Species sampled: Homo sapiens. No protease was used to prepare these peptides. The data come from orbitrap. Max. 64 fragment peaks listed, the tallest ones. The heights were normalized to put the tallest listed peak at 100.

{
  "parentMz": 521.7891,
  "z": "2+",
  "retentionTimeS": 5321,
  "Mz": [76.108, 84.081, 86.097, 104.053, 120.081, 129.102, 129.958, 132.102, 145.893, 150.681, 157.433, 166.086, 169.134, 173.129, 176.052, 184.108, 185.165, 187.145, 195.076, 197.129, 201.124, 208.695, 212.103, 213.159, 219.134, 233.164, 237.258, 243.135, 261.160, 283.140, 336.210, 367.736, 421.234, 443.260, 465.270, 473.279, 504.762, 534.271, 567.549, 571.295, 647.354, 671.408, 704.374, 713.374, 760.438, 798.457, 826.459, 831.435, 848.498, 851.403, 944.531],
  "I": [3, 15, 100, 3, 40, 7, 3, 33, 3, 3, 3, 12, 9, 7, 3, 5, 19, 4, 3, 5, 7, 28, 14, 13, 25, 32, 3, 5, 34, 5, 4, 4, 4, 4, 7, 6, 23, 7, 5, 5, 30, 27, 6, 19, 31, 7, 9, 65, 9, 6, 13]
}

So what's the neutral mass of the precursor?
Applying (m/z − 1.00728) × 2 yields 1041.564 Da.

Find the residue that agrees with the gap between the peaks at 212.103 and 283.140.
The residue matching the gap of 71.037 is alanine (A), residue mass 71.037.

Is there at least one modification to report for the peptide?
No modification to report.

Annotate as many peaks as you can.
immonium L/I at 86.097 | immonium M at 104.053 | y1 at 132.102 | a2 at 184.108 | b2-NH3 at 195.076 | b2 at 212.103 | b3 at 283.140 | y4 at 534.271 | y5 at 647.354 | y6 at 760.438

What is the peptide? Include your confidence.
* NPALLRDML (confidence 99%)

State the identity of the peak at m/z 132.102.
That peak, m/z 132.102, is y1: the last residue (L), charge 1+.

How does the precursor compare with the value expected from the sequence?
Calculated m/z: 521.7893; error: -0.4 ppm.

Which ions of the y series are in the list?
y1, y4, y5 and y6.

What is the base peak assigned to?
The annotation at m/z 86.097 is immonium L/I, which stands for the immonium ion of leucine or isoleucine.